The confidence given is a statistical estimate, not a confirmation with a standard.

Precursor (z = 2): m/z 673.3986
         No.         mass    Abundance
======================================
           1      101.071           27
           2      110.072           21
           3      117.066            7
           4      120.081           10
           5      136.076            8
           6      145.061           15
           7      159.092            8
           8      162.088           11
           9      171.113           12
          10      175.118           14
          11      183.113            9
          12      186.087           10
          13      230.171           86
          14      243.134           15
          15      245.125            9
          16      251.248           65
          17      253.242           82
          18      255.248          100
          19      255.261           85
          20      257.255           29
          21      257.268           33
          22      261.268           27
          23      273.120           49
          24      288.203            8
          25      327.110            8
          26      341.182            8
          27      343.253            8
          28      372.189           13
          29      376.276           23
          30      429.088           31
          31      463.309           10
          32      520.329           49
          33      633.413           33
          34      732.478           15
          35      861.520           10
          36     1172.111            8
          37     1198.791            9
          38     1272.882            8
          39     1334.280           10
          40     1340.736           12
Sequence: SGQVLEVIGSK(tmt)
How sure: firm, 99%
Alternative assignments: none in contention
Monoisotopic mass: 1344.7816 Da | Share of listed intensity explained: 35% | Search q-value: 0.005
Fragment matches: imm Q = 101.071 | a2 = 117.066 | b2 = 145.061 | whole tag = 230.171 | a3 = 245.125 | b3 = 273.120 | b4 = 372.189 | y1 = 376.276 | y2 = 463.309 | y3 = 520.329 | y4 = 633.413 | y5 = 732.478 | y6 = 861.520

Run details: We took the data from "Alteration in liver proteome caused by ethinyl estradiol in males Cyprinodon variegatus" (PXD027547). The sample material stems from Cyprinodon variegatus. The sample: run type: fraction series; material: liver; sex: male; TMT mix: 5 ethinyl estradiol 100 ng/L pools and 5 solvent control (DMSO) pools; time: 7 days exposure. The peptides come from proteins digested with trypsin. Source instrument: LTQ Orbitrap Elite.